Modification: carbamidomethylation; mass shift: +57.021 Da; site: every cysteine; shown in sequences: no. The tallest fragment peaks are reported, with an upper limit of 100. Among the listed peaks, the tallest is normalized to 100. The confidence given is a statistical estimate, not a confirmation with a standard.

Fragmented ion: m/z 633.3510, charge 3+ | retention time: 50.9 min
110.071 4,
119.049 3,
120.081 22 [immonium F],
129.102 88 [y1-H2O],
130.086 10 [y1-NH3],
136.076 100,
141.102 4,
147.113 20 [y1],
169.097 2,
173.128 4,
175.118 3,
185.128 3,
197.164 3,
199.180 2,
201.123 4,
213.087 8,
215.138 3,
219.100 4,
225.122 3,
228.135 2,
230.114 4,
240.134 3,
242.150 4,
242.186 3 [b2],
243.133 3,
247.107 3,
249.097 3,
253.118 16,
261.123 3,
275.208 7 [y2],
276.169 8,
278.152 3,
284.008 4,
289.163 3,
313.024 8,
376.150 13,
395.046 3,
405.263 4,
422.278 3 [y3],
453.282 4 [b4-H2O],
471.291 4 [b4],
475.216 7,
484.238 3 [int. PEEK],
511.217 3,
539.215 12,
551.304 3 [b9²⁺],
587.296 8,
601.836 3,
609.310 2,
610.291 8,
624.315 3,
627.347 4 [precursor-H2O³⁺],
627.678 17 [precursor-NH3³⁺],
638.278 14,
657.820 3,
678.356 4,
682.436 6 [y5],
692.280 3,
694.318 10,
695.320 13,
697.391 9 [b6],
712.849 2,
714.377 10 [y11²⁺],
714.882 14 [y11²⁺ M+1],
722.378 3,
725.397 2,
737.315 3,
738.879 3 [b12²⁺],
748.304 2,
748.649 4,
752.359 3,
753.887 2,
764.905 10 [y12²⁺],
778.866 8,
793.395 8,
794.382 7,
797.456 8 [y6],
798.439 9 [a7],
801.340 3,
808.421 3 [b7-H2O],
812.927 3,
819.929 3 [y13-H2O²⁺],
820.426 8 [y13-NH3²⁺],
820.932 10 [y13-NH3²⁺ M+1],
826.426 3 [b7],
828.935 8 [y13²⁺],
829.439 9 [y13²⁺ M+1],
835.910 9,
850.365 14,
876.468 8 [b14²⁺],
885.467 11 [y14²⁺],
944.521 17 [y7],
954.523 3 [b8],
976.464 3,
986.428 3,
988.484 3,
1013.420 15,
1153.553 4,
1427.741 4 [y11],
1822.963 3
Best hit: KLQTPEEKFDFLFKK, almost certain, 99%
Modified residues: none; Elemental formula: C91H140N20O24; Explained intensity: 44%; Cleavages seen: 12 of 14; Order taken from the database: P5-E6, F11-L12

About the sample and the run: The sample material stems from Homo sapiens. Ions fragmented via HCD.